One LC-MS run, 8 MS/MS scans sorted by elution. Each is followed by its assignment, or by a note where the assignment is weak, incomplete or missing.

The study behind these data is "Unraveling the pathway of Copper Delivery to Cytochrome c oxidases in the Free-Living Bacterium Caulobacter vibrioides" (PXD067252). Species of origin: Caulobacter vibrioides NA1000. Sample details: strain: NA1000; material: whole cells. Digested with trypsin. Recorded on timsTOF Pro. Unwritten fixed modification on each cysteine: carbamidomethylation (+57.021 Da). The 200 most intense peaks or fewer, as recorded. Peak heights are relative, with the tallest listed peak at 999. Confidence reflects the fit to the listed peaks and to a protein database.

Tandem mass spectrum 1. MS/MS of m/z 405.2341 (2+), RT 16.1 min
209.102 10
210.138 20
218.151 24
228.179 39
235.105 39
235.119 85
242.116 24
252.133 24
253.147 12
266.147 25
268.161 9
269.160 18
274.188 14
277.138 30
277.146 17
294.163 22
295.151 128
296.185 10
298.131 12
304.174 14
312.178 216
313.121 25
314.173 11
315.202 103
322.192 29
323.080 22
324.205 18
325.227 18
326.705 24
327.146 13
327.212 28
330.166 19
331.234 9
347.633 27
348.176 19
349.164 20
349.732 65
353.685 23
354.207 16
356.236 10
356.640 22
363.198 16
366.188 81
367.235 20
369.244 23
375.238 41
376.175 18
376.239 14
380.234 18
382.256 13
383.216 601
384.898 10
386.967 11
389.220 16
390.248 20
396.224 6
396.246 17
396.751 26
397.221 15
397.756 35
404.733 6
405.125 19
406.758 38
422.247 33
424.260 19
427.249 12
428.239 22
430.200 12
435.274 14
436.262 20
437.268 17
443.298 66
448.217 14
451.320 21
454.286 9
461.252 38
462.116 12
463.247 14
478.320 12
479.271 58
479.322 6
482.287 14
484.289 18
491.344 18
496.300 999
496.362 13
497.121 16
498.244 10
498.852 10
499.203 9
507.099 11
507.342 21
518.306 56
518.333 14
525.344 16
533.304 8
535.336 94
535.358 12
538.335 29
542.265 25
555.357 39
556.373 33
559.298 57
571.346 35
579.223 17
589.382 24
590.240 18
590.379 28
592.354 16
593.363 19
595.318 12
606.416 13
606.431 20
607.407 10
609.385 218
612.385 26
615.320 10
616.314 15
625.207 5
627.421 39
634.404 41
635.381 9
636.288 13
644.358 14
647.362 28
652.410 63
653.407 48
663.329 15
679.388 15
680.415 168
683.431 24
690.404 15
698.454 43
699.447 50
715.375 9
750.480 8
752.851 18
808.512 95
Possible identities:
  EAILAHR (very strong, 99%)
Formula: C35H60N12O10 | Measured neutral mass: 808.454 Da | Residues whose order the peaks leave open: H6-R7
Ion assignments:
| m/z | ion |
|---|---|
| 312.18 | y2+ |
| 383.22 | y3+ |
| 496.30 | y4+ |
| 609.39 | y5+ |
| 680.42 | y6+ |
| 314.17 | b3+ |
| 295.15 | y2-NH3+ |
| 366.19 | y3-NH3+ |
| 479.27 | y4-NH3+ |
| 592.35 | y5-NH3+ |
| 209.10 | internal AH |
| 435.27 | internal ILAH |

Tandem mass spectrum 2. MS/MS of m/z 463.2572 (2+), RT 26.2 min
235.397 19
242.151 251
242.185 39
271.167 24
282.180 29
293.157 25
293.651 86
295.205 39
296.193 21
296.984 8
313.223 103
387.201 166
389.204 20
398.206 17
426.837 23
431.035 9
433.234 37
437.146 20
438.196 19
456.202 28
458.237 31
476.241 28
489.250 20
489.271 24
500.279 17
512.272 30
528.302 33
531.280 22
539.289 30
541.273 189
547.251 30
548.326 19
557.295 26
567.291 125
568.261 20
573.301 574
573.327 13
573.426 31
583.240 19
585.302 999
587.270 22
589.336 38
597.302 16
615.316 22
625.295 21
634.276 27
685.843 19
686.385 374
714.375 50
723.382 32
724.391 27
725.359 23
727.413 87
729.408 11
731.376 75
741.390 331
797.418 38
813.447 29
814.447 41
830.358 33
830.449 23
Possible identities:
  ALGVPTPDR (strong, 95%)
Formula: C40H68N12O13 | Measured neutral mass: 924.500 Da | Residues whose order the peaks leave open: A1-L2, P5-T6, P7-R9
Ion assignments:
| m/z | ion |
|---|---|
| 387.20 | y3+ |
| 585.30 | y5+ |
| 293.16 | y5++ |
| 741.39 | y7+ |
| 242.15 | b3+ |
| 567.29 | y5-H2O+ |
| 723.38 | y7-H2O+ |
| 724.39 | y7-H2O+ 13C |

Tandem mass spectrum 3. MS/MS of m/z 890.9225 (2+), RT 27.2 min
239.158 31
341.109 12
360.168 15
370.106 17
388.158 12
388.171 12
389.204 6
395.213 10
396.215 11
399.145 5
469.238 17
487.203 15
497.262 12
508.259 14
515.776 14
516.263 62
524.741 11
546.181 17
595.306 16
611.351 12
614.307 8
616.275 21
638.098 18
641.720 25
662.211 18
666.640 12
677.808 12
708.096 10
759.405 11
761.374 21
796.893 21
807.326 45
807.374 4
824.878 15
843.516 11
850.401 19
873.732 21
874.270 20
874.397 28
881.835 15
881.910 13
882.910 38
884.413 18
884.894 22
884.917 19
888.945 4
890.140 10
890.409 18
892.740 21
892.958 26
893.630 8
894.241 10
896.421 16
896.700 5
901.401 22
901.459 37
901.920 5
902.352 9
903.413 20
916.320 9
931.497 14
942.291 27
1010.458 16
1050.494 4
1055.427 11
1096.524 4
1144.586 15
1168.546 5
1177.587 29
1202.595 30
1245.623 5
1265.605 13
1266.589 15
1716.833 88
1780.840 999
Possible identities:
  MGAQKPLTFGPDEM[+15.9949]SR (strong, 90%)
Formula: C75H121N21O25S2 | Measured neutral mass: 1779.830 Da | Residues whose order the peaks leave open: M1-G2, T8-F9, G10-R16
Ion assignments:
| m/z | ion |
|---|---|
| 807.33 | y7+ |
| 1055.43 | y9+ |
| 1168.55 | y10+ |
| 1265.61 | y11+ |
| 761.37 | y13++ |
| 796.89 | y14++ |
| 388.17 | b4+ |
| 516.26 | b5+ |
| 890.41 | y8-CH4SO+ |
| 595.31 | b6-H2O+ |
| 360.17 | a4+ |
| 881.91 | precursor-H2O++ |
| 1780.84 | precursor+ |

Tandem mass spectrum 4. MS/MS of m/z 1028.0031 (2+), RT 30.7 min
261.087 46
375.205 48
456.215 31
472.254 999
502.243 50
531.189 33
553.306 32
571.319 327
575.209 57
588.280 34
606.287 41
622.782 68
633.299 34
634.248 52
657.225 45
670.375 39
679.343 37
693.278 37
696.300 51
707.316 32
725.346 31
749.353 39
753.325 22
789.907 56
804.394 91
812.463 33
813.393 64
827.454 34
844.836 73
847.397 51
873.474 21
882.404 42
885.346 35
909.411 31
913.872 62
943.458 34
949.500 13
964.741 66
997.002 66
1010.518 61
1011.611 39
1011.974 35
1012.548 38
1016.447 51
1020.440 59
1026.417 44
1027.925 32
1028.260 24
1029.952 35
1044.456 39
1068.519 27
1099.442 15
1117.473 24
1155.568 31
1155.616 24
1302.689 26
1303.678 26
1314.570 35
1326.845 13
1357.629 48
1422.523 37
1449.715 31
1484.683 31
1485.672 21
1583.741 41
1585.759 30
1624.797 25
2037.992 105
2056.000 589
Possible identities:
  VAYNGTM[+15.9949]GAYAQAAVVPAER (strong, 90%)
Formula: C89H139N25O29S | Measured neutral mass: 2053.992 Da | Residues whose order the peaks leave open: V1-N4, G5-T6, G8-Y10, A11-Q12, A14-V15, A18-R20
Ion assignments:
| m/z | ion |
|---|---|
| 375.21 | y3+ |
| 472.25 | y4+ |
| 571.32 | y5+ |
| 812.46 | y8+ |
| 1302.69 | y13+ |
| 1449.72 | y14+ |
| 804.39 | y16++ |
| 606.29 | b6+ |
| 753.33 | b7+ |
| 1044.46 | b10+ |
| 1314.57 | b13+ |
| 1484.68 | b15+ |
| 1583.74 | b16+ |
| 553.31 | y5-H2O+ |
| 588.28 | b6-H2O+ |
| 1016.45 | a10+ |

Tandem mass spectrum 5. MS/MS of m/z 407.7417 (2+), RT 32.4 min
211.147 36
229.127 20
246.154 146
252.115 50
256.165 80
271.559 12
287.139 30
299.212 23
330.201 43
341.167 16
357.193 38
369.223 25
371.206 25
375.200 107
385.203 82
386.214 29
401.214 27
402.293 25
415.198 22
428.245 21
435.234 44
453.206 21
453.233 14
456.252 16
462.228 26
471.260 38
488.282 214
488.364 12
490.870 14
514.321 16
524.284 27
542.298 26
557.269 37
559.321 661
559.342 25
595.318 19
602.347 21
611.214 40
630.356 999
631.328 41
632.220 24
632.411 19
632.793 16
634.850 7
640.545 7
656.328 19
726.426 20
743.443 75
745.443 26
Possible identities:
  ALAEAIAR (moderate, 80%)
  AIAEALAR (very weak, 20%)
Measured neutral mass: 813.469 Da
Ion assignments (best match):
| m/z | ion |
|---|---|
| 246.15 | y2+ |
| 559.32 | y5+ |
| 630.36 | y6+ |
| 743.44 | y7+ |
| 256.17 | b3+ |
| 385.20 | b4+ |
| 456.25 | b5+ |
| 229.13 | y2-NH3+ |
| 542.30 | y5-NH3+ |
| 726.43 | y7-NH3+ |

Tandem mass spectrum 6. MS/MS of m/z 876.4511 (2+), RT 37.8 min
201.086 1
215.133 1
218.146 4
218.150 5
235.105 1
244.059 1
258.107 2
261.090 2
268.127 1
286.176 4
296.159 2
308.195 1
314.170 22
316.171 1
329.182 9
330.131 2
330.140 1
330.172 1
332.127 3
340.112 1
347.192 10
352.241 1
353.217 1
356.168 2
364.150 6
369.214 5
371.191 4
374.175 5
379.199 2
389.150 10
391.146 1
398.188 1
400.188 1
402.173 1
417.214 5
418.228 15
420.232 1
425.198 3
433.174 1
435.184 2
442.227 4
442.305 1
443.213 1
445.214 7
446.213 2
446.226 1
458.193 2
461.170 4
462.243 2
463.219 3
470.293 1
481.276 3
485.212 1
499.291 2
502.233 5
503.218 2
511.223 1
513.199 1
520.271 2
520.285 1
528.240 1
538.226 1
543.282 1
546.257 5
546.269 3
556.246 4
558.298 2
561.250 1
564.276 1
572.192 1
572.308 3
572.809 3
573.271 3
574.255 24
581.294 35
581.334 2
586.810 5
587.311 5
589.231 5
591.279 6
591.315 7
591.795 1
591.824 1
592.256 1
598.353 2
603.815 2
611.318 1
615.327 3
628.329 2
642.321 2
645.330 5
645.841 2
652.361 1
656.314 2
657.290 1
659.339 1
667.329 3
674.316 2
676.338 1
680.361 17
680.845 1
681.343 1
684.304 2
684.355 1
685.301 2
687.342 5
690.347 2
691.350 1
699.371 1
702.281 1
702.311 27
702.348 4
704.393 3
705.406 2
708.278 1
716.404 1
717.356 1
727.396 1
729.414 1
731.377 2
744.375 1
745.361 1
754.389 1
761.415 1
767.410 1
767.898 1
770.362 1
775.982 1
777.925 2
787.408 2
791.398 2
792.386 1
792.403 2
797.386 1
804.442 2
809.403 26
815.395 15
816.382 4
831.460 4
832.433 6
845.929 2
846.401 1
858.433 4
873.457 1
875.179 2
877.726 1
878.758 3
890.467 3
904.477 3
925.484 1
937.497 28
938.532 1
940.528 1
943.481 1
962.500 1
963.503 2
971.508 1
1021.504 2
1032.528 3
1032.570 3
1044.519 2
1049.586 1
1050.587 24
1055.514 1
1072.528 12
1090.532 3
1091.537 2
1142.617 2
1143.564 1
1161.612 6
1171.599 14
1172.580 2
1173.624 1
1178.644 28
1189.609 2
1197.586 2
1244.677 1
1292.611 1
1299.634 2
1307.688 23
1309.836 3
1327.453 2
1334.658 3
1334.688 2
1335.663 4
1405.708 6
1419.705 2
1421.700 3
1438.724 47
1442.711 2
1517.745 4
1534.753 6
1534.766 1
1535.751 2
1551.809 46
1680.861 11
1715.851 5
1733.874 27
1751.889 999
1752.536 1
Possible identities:
  AEIMEQIKEVYAEAK (very strong, 99%)
Formula: C77H126N18O26S | Measured neutral mass: 1750.888 Da | Residues whose order the peaks leave open: A14-K15
Ion assignments:
| m/z | ion |
|---|---|
| 218.15 | y2+ |
| 347.19 | y3+ |
| 418.23 | y4+ |
| 581.29 | y5+ |
| 680.36 | y6+ |
| 809.40 | y7+ |
| 937.50 | y8+ |
| 1050.59 | y9+ |
| 1178.64 | y10+ |
| 1307.69 | y11+ |
| 1438.72 | y12+ |
| 1551.81 | y13+ |
| 1680.86 | y14+ |
| 201.09 | b2+ |
| 314.17 | b3+ |
| 445.21 | b4+ |
| 574.26 | b5+ |
| 702.31 | b6+ |
| 815.40 | b7+ |
| 943.48 | b8+ |
| 1072.53 | b9+ |
| 1171.60 | b10+ |
| 1334.66 | b11+ |
| 1405.71 | b12+ |
| 1534.75 | b13+ |
| 329.18 | y3-H2O+ |
| 791.40 | y7-H2O+ |
| 792.39 | y7-NH3+ |
| 1032.57 | y9-H2O+ |
| 1161.61 | y10-NH3+ |
| 645.33 | y11-H2O++ |
| 645.84 | y11-NH3++ |
| 1421.70 | y12-NH3+ |
| 1534.77 | y13-NH3+ |
| 767.41 | y13-H2O++ |
| 767.90 | y13-NH3++ |
| 296.16 | b3-H2O+ |
| 556.25 | b5-H2O+ |
| 684.30 | b6-H2O+ |
| 797.39 | b7-H2O+ |
| 925.48 | b8-H2O+ |
| 1055.51 | b9-NH3+ |
| 286.18 | a3+ |
| 417.21 | a4+ |
| 546.26 | a5+ |
| 674.32 | a6+ |
| 1751.89 | precursor+ |
| 364.15 | internal YAE |
| 371.19 | internal EQI |
| 374.18 | internal EIM |
| 389.15 | internal MEQ |
| 435.18 | internal YAEA |
| 463.22 | internal EVYA |
| 502.23 | internal IMEQ |
| 503.22 | internal EIME |
| 446.21 | b4+ 13C |
| 1335.66 | b11+ 13C |
| 1535.75 | b13+ 13C |

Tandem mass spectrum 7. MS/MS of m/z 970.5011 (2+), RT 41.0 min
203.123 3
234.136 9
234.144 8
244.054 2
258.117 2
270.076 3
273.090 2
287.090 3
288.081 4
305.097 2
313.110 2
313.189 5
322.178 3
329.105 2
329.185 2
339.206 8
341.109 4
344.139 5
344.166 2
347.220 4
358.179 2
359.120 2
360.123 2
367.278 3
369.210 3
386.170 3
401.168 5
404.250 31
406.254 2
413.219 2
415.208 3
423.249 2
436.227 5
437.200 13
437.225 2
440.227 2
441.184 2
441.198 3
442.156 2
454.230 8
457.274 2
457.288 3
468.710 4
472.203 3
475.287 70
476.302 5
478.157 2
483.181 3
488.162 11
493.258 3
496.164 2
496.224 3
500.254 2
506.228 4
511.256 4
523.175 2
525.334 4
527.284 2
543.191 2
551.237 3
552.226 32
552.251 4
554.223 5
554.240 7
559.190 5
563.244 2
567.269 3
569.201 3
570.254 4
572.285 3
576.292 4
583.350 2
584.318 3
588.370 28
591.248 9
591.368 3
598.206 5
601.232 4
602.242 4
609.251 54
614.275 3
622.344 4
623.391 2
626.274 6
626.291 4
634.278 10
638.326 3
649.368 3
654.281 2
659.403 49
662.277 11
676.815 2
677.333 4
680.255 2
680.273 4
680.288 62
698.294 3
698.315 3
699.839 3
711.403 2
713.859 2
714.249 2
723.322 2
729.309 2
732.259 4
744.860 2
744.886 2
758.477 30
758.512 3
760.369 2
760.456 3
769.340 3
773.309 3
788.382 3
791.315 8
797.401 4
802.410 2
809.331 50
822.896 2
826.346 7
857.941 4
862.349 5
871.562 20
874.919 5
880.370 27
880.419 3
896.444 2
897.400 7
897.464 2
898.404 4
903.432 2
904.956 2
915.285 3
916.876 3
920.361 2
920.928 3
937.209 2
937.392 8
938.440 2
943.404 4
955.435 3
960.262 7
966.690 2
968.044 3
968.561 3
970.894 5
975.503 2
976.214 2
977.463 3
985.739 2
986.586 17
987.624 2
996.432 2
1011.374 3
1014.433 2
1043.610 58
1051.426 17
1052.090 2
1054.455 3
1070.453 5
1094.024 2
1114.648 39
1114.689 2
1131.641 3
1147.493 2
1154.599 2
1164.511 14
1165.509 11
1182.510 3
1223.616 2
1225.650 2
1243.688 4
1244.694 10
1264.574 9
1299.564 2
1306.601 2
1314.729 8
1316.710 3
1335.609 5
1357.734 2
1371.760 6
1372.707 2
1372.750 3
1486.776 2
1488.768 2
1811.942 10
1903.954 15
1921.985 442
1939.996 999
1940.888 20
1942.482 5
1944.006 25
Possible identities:
  QPIDDGAEAGDIVAIAGLSK (strong, 90%)
Formula: C83H138N22O31 | Measured neutral mass: 1938.988 Da | Residues whose order the peaks leave open: G17-L18, S19-K20
Ion assignments:
| m/z | ion |
|---|---|
| 234.14 | y2+ |
| 404.25 | y4+ |
| 475.29 | y5+ |
| 588.37 | y6+ |
| 659.40 | y7+ |
| 758.48 | y8+ |
| 871.56 | y9+ |
| 986.59 | y10+ |
| 1043.61 | y11+ |
| 1114.65 | y12+ |
| 1243.69 | y13+ |
| 622.34 | y13++ |
| 1314.73 | y14+ |
| 1371.76 | y15+ |
| 1486.78 | y16+ |
| 857.94 | y18++ |
| 1811.94 | y19+ |
| 339.21 | b3+ |
| 454.23 | b4+ |
| 626.27 | b6+ |
| 897.40 | b9+ |
| 457.27 | y5-H2O+ |
| 897.46 | y19-H2O++ |
| 322.18 | b3-NH3+ |
| 437.20 | b4-NH3+ |
| 552.23 | b5-NH3+ |
| 609.25 | b6-NH3+ |
| 680.29 | b7-NH3+ |
| 809.33 | b8-NH3+ |
| 880.37 | b9-NH3+ |
| 937.39 | b10-NH3+ |
| 1051.43 | b11-H2O+ |
| 1164.51 | b12-H2O+ |
| 1264.57 | b13-NH3+ |
| 1335.61 | b14-NH3+ |
| 1940.00 | precursor+ |
| 288.08 | internal DDG |
| 313.19 | internal AIAG |
| 359.12 | internal DDGA |
| 401.17 | internal IDDG |
| 441.20 | internal PIDD |
| 898.40 | b9+ 13C |
| 1165.51 | b12-H2O+ 13C |

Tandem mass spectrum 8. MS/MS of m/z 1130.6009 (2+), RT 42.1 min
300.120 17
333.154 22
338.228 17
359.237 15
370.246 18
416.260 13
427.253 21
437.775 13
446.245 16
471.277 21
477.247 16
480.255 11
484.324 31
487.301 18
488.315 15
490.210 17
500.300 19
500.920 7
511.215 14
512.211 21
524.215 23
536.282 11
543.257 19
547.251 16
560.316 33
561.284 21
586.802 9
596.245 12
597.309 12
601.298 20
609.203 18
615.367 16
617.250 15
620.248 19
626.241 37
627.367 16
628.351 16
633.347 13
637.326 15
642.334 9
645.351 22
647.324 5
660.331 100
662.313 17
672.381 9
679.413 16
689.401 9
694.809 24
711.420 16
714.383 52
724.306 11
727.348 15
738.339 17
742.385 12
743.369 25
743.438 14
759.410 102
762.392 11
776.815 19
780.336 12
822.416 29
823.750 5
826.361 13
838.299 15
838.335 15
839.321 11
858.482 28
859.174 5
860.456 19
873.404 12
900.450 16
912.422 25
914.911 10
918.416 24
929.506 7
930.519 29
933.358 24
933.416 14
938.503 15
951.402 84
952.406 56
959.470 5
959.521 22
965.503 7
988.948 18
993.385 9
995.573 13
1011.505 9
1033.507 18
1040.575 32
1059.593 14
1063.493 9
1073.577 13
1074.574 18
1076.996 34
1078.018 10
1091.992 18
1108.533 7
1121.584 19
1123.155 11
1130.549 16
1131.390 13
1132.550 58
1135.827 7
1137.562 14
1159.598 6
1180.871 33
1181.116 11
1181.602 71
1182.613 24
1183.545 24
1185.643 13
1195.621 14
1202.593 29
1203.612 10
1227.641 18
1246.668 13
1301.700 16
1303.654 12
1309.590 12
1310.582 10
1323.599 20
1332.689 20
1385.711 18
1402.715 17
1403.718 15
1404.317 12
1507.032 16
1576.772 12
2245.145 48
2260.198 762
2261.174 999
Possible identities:
  LGQFDVVVTVEGSGLSGQAGAIR (strong, 90%)
Formula: C98H162N28O33 | Measured neutral mass: 2259.187 Da | Residues whose order the peaks leave open: L1-F4, D5-V6, G12-S13, G14-S16, A21-R23
Ion assignments:
| m/z | ion |
|---|---|
| 359.24 | y3+ |
| 416.26 | y4+ |
| 487.30 | y5+ |
| 615.37 | y6+ |
| 672.38 | y7+ |
| 929.51 | y10+ |
| 1073.58 | y12+ |
| 1202.59 | y13+ |
| 1301.70 | y14+ |
| 1402.72 | y15+ |
| 446.25 | b4+ |
| 660.33 | b6+ |
| 759.41 | b7+ |
| 858.48 | b8+ |
| 959.52 | b9+ |
| 1385.71 | y15-NH3+ |
| 543.26 | b5-H2O+ |
| 642.33 | b6-H2O+ |
| 742.39 | b7-NH3+ |
| 1040.58 | b10-H2O+ |
| 1227.64 | b12-NH3+ |
| 1121.58 | precursor-H2O++ |
| 2260.20 | precursor+ |
| 1403.72 | y15+ 13C |